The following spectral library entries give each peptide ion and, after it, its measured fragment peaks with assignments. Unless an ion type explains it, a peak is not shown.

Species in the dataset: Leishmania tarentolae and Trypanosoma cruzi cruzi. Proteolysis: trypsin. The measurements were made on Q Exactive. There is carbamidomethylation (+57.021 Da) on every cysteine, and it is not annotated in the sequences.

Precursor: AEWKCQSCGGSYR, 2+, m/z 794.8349
[
159.092 = 71.4 (Imm-W)
201.086 = 9.4 (b2+)
315.180 = 20.6 (internal WK)
601.756 = 34.2 (y10++)
694.797 = 24.1 (y11++)
699.283 = 14.3 (y6+)
786.318 = 25.1 (y7+)
914.375 = 28.1 (y8+)
1074.405 = 100.0 (y9+)
1202.510 = 19.1 (y10+)
]
Estimated probability: 99%